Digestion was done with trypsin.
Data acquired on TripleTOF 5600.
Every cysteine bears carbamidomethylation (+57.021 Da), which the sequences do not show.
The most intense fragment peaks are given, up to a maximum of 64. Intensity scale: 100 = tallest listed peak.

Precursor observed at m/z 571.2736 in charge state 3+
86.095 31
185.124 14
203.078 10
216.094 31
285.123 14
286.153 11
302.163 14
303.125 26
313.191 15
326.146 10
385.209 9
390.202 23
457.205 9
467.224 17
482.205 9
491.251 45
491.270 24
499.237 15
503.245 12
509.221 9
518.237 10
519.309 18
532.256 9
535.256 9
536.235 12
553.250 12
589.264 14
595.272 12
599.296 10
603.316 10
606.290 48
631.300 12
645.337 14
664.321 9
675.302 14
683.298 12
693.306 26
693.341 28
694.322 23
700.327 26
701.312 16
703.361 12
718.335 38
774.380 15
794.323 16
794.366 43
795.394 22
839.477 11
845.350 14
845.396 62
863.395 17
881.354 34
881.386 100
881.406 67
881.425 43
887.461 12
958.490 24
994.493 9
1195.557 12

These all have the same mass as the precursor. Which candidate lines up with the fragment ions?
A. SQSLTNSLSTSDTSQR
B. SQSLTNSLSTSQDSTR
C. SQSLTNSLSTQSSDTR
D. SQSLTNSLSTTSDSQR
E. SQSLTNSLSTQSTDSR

Choice A (SQSLTNSLSTSDTSQR).

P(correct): 0.99
Fragment ions: 881.386 y8 | 606.290 y5 | 491.251 y4 | 794.366 y7 | 718.335 b7 | 86.095 imm. L/I | 216.094 b2 | 303.125 b3 | 693.306 y6 | 700.327 b7-H2O | 390.202 y3 | 863.395 y8-H2O | 701.312 b7-NH3 | 499.237 b5-H2O | 589.264 y5-NH3 | 285.123 b3-H2O | 675.302 y6-H2O | 1195.557 y11 | 631.300 b6 | 286.153 y2-NH3 | 532.256 y10-H2O²⁺ | 994.493 y9